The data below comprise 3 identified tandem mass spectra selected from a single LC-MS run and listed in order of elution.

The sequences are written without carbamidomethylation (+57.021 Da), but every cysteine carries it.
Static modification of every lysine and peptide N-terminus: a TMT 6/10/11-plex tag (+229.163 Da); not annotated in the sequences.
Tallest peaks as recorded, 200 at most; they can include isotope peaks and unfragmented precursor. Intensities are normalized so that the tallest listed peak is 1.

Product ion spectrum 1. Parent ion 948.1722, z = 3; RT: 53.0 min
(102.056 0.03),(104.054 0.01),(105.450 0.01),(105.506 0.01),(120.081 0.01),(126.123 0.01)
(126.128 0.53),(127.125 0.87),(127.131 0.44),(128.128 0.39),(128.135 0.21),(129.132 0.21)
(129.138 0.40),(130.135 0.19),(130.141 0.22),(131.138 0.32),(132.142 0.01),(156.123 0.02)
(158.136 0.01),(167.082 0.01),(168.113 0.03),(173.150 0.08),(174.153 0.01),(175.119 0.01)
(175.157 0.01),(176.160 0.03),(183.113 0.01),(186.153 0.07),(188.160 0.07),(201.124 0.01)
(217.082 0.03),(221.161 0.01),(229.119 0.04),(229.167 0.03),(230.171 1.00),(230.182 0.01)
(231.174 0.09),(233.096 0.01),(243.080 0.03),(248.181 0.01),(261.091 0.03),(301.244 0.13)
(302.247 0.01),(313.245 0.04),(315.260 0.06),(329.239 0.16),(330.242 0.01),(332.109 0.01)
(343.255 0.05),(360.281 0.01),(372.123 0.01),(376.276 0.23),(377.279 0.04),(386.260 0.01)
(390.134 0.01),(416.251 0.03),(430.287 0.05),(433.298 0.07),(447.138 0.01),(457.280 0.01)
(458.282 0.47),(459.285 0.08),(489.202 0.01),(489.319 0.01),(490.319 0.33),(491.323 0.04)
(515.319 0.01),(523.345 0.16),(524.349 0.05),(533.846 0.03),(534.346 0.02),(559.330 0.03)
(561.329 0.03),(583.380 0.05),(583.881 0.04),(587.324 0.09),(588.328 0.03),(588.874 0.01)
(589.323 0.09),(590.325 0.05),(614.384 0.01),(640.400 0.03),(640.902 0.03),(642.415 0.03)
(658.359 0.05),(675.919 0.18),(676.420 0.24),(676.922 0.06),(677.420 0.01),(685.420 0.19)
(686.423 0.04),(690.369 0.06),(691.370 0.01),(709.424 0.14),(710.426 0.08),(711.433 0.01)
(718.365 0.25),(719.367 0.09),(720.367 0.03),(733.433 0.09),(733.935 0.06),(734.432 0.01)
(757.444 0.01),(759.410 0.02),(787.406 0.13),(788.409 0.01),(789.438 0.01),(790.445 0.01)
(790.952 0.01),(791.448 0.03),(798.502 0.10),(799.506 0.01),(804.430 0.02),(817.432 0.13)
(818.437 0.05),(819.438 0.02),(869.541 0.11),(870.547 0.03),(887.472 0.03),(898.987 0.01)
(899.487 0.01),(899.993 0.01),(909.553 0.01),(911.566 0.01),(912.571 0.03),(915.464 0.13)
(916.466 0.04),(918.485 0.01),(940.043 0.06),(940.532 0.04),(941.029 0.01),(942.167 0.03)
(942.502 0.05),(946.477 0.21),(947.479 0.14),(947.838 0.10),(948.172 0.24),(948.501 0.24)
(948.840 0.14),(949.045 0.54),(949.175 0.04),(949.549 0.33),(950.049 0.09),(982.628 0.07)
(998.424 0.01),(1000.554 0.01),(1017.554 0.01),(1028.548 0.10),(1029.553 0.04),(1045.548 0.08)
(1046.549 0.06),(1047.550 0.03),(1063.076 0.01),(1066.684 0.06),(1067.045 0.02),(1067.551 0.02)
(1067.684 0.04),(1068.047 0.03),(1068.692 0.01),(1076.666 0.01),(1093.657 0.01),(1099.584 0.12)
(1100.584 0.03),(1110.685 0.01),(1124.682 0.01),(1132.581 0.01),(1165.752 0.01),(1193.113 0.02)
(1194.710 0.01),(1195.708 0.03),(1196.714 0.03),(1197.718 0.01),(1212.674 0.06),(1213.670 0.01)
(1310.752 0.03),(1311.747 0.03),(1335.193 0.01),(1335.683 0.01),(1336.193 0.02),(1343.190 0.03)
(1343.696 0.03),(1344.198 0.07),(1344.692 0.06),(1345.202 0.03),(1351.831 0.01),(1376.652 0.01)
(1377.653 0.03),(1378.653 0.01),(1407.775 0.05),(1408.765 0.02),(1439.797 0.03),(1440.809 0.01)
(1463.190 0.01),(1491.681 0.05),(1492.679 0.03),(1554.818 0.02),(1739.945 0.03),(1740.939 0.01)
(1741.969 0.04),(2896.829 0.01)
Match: VEMEVEVSEDDANVKWFK selected as M+1 - very high, 99%
Cleavages seen: 17 of 17; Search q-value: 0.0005; From protein: Myosin-binding protein C, slow-type (Mybpc1, A0A571BEN1); Order not fixed by the main ion series: none
Peak labels: 102.056 immonium E, 104.054 immonium M, 120.081 immonium F, 126.123 reporter ion, 126.128 reporter ion, 127.125 reporter ion, 127.131 reporter ion, 128.128 reporter ion, 128.135 reporter ion, 129.132 reporter ion, 129.138 reporter ion, 130.135 reporter ion, 130.141 reporter ion, 131.138 reporter ion, 132.142 reporter ion isotope, 230.171 whole tag, 231.174 whole tag isotope, 301.244 a1, 302.247 a1 isotope, 329.239 b1, 330.242 b1 isotope, 332.109 int SED, 372.123 int EME-H2O, 376.276 y1, 377.279 y1 isotope, 390.134 int EME, 430.287 a2, 447.138 int SEDD, 458.282 b2, 459.285 b2 isotope, 489.202 int EMEV, 523.345 y2, 524.349 y2 isotope, 533.846 y4++, 534.346 y4++ isotope, 561.329 a3, 583.380 y5++, 583.881 y5++ isotope, 589.323 b3, 590.325 b3 isotope, 640.400 y6++, 640.902 y6++ isotope, 642.415 int ANVK, 675.919 y7++, 676.420 y7++ isotope, 676.922 y7++ 2nd isotope, 677.420 y7++ 3rd isotope, 690.369 a4, 691.370 a4 isotope, 709.424 y3, 710.426 y3 isotope, 711.433 y3 2nd isotope, 718.365 b4, 719.367 b4 isotope, 720.367 b4 2nd isotope, 733.433 y8++, 733.935 y8++ isotope, 734.432 y8++ 2nd isotope, 789.438 a5, 790.445 a5 isotope, 790.952 y9++, 791.448 y9++ isotope, 817.432 b5, 818.437 b5 isotope, 819.438 b5 2nd isotope, 898.987 y11++, 899.487 y11++ isotope, 899.993 y11++ 2nd isotope, 918.485 a6, 942.167 precursor-NH3+++, 942.502 precursor-NH3+++ isotope, 946.477 b6, 947.479 b6 isotope, 947.838 precursor+++, 948.172 precursor+++ isotope, 948.501 precursor+++ 2nd isotope, 948.840 precursor+++ 3rd isotope, 1017.554 a7, 1045.548 b7, 1046.549 b7 isotope, 1047.550 b7 2nd isotope, 1066.684 y4, 1067.045 b15++, 1067.551 b15++ isotope, 1067.684 y4 isotope, 1068.047 b15++ 2nd isotope, 1068.692 y4 2nd isotope, 1132.581 b8, 1165.752 y5, 1376.652 b10, 1377.653 b10 isotope, 1378.653 b10 2nd isotope, 1491.681 b11, 1492.679 b11 isotope

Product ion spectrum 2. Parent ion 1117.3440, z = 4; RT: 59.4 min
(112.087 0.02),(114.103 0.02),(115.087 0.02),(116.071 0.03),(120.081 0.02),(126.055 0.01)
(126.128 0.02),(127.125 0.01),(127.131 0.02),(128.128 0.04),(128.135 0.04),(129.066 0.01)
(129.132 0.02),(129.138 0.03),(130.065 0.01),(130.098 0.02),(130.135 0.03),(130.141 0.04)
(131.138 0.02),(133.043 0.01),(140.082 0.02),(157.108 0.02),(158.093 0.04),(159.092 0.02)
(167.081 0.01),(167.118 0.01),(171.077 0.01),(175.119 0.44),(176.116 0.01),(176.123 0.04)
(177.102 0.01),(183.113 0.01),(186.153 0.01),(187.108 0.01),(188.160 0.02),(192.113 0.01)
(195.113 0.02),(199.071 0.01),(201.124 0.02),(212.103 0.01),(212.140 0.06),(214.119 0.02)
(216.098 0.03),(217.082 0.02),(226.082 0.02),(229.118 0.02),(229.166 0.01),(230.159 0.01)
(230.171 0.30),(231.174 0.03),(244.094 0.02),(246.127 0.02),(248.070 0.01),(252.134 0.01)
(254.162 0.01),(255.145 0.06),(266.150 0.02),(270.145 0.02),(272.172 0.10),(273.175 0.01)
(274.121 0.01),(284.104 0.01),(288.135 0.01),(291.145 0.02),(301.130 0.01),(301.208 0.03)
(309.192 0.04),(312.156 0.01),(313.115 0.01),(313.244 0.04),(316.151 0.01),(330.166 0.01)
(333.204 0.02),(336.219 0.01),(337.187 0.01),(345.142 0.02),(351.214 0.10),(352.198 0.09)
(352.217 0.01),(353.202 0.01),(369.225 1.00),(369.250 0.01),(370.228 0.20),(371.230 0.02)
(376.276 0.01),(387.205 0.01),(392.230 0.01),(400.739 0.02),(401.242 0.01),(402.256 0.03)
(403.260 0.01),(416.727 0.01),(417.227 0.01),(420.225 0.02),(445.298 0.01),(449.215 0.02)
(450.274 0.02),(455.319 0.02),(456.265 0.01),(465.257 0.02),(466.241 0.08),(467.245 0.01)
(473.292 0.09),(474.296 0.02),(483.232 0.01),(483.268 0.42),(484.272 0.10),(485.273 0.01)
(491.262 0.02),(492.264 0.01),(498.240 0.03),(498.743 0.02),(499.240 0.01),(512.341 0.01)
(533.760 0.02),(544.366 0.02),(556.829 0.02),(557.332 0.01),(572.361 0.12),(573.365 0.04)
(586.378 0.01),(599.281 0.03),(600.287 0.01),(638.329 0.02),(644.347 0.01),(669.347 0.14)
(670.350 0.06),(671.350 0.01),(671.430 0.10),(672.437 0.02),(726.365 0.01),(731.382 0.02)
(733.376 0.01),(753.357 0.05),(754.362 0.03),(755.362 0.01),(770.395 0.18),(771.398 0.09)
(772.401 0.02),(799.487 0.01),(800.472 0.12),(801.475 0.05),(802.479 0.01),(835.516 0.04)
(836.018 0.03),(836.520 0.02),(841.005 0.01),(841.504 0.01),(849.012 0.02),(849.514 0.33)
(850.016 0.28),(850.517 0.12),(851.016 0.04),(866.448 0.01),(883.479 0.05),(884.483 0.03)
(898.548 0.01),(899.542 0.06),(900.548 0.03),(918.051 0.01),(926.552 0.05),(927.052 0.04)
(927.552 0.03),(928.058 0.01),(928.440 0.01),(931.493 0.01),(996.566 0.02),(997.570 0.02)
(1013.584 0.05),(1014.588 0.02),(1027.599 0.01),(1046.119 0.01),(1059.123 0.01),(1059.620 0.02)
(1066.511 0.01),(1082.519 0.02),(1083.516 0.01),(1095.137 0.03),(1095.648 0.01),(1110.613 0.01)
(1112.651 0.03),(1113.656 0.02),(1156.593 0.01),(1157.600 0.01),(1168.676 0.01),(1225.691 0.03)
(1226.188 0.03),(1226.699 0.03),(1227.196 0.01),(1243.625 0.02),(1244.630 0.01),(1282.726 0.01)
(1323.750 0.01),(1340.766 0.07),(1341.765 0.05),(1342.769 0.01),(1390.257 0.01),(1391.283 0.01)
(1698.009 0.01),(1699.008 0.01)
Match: ATAVVEVNVLDKPGPPAAFDITDVTNESCLLTWNPPR selected as M+1 - high, 95%
Cleavages seen: 25 of 36; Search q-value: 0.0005; From protein: Titin (Ttn, A2ASS6); Order not fixed by the main ion series: L10-D11, P13-G14, P15-A17, A18-D20, I21-D23, V24-E27
Peak labels: 112.087 immonium R-NH3, 120.081 immonium F, 126.128 reporter ion, 127.125 reporter ion, 127.131 reporter ion, 128.128 reporter ion, 128.135 reporter ion, 129.132 reporter ion, 129.138 reporter ion, 130.135 reporter ion, 130.141 reporter ion, 131.138 reporter ion, 133.043 immonium C(cam), 157.108 y1-H2O, 158.093 y1-NH3, 159.092 immonium W, 167.118 int PP-CO, 175.119 y1, 176.123 y1 isotope, 183.113 int VT-H2O, 195.113 int PP, 199.071 int TD-H2O, 201.124 int VT, 212.103 int NP, 214.119 int VN, 216.098 int TN, 217.082 int TD, 226.082 int NE-H2O, 229.118 int VE, 230.171 whole tag, 231.174 whole tag isotope, 244.094 int NE, 246.127 int CL-CO, 248.070 int SC, 252.134 int PGP, 254.162 y2-H2O, 255.145 y2-NH3, 266.150 int PPA, 272.172 y2, 273.175 y2 isotope, 274.121 int CL, 288.135 int TW, 301.130 int WN, 301.208 b1, 312.156 int DIT-H2O, 316.151 int TDV, 330.166 int DIT, 337.187 int PPAA, 345.142 int TNE, 351.214 y3-H2O, 352.198 y3-NH3, 352.217 y3-H2O isotope, 353.202 y3-NH3 isotope, 369.225 y3, 370.228 y3 isotope, 371.230 int TAVV, 387.205 int CLL, 402.256 b2, 403.260 b2 isotope, 420.225 int PGPPA, 445.298 a3, 455.319 int KP, 465.257 y4-H2O, 466.241 y4-NH3, 467.245 y4-NH3 isotope, 473.292 b3, 474.296 b3 isotope, 483.268 y4, 484.272 y4 isotope, 485.273 y4 2nd isotope, 491.262 int PGPPAA, 492.264 int PGPPAA isotope, 512.341 int KPG, 544.366 a4, 572.361 b4, 573.365 b4 isotope, 586.378 int LDK, 599.281 int PPAAFD, 600.287 int PPAAFD isotope, 669.347 y5, 670.350 y5 isotope, 671.350 y5 2nd isotope, 671.430 b5, 672.437 b5 isotope, 770.395 y6, 771.398 y6 isotope, 772.401 y6 2nd isotope, 800.472 b6, 801.475 b6 isotope, 802.479 b6 2nd isotope, 841.005 b12-NH3++, 841.504 b12-NH3++ isotope, 849.514 b12++, 850.016 b12++ isotope, 850.517 b12++ 2nd isotope, 851.016 b12++ 3rd isotope, 866.448 y7-NH3, 883.479 y7, 884.483 y7 isotope, 899.542 b7, 900.548 b7 isotope, 926.552 b14++, 927.052 b14++ isotope, 927.552 b14++ 2nd isotope, 928.058 b14++ 3rd isotope, 996.566 y8, 997.570 y8 isotope, 1013.584 b8, 1014.588 b8 isotope, 1059.123 b17++, 1059.620 b17++ isotope, 1112.651 b9, 1113.656 b9 isotope, 1156.593 y9, 1157.600 y9 isotope, 1225.691 b20++, 1226.188 b20++ isotope, 1226.699 b20++ 2nd isotope, 1227.196 b20++ 3rd isotope, 1243.625 y10, 1244.630 y10 isotope, 1340.766 b11, 1341.765 b11 isotope, 1342.769 b11 2nd isotope, 1390.257 b23++, 1698.009 b12, 1699.008 b12 isotope

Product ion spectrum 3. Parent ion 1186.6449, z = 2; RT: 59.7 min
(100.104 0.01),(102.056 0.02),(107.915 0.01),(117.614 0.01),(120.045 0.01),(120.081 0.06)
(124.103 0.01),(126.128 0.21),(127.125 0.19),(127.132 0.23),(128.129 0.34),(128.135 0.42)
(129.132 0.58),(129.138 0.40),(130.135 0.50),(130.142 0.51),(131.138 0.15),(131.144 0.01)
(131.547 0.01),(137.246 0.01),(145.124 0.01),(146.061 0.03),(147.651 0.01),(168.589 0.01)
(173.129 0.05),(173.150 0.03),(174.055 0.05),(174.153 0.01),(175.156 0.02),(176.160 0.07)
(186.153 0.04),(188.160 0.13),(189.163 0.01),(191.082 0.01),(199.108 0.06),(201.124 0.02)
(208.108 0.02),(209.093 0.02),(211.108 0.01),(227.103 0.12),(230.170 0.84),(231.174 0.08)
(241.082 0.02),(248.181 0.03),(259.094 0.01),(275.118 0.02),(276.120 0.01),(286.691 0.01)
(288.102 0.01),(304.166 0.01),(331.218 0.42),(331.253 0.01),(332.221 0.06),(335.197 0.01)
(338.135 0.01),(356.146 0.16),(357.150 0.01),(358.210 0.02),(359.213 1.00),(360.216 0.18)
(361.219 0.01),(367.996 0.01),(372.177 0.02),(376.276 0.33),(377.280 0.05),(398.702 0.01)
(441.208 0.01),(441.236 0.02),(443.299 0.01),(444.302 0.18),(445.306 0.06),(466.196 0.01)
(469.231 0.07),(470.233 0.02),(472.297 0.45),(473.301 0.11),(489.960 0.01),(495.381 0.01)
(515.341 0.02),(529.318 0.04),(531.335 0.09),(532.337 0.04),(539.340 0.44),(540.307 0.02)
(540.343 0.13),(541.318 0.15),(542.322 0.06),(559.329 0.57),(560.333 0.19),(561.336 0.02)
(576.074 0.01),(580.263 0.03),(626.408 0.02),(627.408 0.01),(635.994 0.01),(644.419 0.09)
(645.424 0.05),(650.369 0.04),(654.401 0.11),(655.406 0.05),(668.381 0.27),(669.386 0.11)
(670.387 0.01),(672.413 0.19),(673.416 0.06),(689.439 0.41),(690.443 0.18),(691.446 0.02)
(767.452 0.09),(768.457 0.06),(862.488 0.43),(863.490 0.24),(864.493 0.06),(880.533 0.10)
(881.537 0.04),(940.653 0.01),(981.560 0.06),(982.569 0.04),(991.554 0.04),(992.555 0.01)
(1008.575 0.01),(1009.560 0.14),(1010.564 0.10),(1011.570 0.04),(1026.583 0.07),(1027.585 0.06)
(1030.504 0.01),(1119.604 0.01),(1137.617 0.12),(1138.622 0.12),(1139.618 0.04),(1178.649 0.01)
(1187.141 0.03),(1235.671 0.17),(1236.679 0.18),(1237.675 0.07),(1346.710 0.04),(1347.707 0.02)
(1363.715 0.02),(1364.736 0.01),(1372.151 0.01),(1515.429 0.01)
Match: EISLW(kyn)FQPEELVEYK - high, 90%
Cleavages seen: 14 of 14; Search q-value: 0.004; From protein: Nucleoside diphosphate kinase A (Nme1, P15532); Order not fixed by the main ion series: none
Peak labels: 102.056 immonium E, 120.081 immonium F, 126.128 reporter ion, 127.125 reporter ion, 127.132 reporter ion, 128.129 reporter ion, 128.135 reporter ion, 129.132 reporter ion, 129.138 reporter ion, 130.135 reporter ion, 130.142 reporter ion, 131.138 reporter ion, 131.144 reporter ion, 173.129 int IS-CO, 199.108 int PE-CO, 201.124 int IS, 209.093 int PE-H2O, 227.103 int PE, 230.170 whole tag, 231.174 whole tag isotope, 241.082 int EE-H2O, 259.094 int EE, 304.166 int LW(kyn), 331.218 a1, 332.221 a1 isotope, 338.135 int PEE-H2O, 356.146 int PEE, 357.150 int PEE isotope, 359.213 b1, 360.216 b1 isotope, 361.219 b1 2nd isotope, 372.177 int EEL, 376.276 y1, 377.280 y1 isotope, 444.302 a2, 445.306 a2 isotope, 469.231 int PEEL, 470.233 int PEEL isotope, 472.297 b2, 473.301 b2 isotope, 531.335 a3, 532.337 a3 isotope, 539.340 y2, 540.343 y2 isotope, 541.318 b3-H2O, 542.322 b3-H2O isotope, 559.329 b3, 560.333 b3 isotope, 561.336 b3 2nd isotope, 644.419 a4, 645.424 a4 isotope, 650.369 y3-H2O, 654.401 b4-H2O, 655.406 b4-H2O isotope, 668.381 y3, 669.386 y3 isotope, 670.387 y3 2nd isotope, 672.413 b4, 673.416 b4 isotope, 767.452 y4, 768.457 y4 isotope, 862.488 b5, 863.490 b5 isotope, 864.493 b5 2nd isotope, 880.533 y5, 881.537 y5 isotope, 981.560 a6, 982.569 a6 isotope, 991.554 b6-H2O, 992.555 b6-H2O isotope, 1009.560 b6, 1010.564 b6 isotope, 1011.570 b6 2nd isotope, 1119.604 b7-H2O, 1137.617 b7, 1138.622 y7, 1139.618 y7 isotope, 1235.671 y8, 1236.679 y8 isotope, 1237.675 y8 2nd isotope, 1363.715 b9

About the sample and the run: In terms of species, the sample is from Mus musculus. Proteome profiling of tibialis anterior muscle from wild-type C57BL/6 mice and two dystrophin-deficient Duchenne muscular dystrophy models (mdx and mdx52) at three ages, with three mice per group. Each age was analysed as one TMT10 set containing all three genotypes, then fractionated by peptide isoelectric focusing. Sample conditions: strain: C57BL/6 background; material: tibialis anterior muscle; health: mixed: healthy and Duchenne muscular dystrophy models; multiplexed genotypes: wild type, mdx, mdx52 (3 mice each); fraction: IEF fraction 24. The digest was prepared with trypsin. Instrument = Q Exactive; fragmentation = HCD.